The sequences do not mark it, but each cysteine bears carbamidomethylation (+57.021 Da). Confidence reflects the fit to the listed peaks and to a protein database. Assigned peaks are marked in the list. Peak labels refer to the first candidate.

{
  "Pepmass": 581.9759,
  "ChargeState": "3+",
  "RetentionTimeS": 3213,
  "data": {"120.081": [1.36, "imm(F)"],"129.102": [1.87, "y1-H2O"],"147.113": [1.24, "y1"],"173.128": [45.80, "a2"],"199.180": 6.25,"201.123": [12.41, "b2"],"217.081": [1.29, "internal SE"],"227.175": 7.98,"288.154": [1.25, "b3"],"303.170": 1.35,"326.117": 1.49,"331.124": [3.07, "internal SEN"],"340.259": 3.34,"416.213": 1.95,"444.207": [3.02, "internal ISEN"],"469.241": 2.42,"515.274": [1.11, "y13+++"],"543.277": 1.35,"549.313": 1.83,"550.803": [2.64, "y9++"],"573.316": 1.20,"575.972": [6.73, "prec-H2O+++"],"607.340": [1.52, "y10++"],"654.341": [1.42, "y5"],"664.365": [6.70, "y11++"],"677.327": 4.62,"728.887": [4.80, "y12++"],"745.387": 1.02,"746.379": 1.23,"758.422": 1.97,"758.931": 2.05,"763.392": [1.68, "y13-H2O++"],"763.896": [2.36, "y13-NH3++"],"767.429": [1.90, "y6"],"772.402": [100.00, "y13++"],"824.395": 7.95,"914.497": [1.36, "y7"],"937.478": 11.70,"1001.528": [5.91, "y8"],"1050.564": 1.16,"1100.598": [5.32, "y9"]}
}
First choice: SISENIVSFIEKSYK
Confidence: very strong
Mods: none | Formula: C79H126N18O26 | Theoretical neutral mass: 1742.9091 Da | Precursor mass error: -1.8 ppm | Intensity explained: 78% | Neutral mass: 1742.906 Da | Residues whose order the peaks leave open: S1-I2, E11-Y14

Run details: Sample details: run type: standard. Fragmented by HCD. Origin: chemical peptide synthesis.